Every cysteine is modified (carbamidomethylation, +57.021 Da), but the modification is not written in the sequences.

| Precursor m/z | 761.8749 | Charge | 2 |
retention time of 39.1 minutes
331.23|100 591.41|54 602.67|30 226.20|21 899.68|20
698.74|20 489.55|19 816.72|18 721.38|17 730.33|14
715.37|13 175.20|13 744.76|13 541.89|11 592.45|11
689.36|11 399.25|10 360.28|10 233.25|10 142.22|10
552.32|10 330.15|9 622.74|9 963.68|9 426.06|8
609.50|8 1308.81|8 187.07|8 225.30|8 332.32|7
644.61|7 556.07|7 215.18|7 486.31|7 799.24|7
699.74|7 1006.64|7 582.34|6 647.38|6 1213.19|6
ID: LTDDDM[Oxidation]TIIEGKR (prob. 0.99)
Molecular formula: C62H107N17O25S | Monoisotopic mass: 1521.7345 Da | Bonds covered: 9 of 12
Identified fragments:
331.23|100(unassigned) 591.41|54(unassigned) 602.67|30(y5) 226.20|21(unassigned) 899.68|20(unassigned)
698.74|20(unassigned) 489.55|19(y4) 816.72|18(y7) 721.38|17(unassigned) 730.33|14(unassigned)
715.37|13(y6) 175.20|13(y1) 744.76|13(unassigned) 541.89|11(unassigned) 592.45|11(unassigned)
689.36|11(b6-H2O) 399.25|10(unassigned) 360.28|10(y3) 233.25|10(unassigned) 142.22|10(unassigned)
552.32|10(unassigned) 330.15|9(b3) 622.74|9(unassigned) 963.68|9(y8) 426.06|8(unassigned)
609.50|8(unassigned) 1308.81|8(y11) 187.07|8(a2) 225.30|8(unassigned) 332.32|7(unassigned)
644.61|7(unassigned) 556.07|7(unassigned) 215.18|7(b2) 486.31|7(unassigned) 799.24|7(unassigned)
699.74|7(unassigned) 1006.64|7(a9) 582.34|6(unassigned) 647.38|6(unassigned) 1213.19|6(unassigned)

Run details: Proteins were digested with trypsin. The method of fragmentation was HCD. The fragment scans are low resolution (about ±0.5 m/z).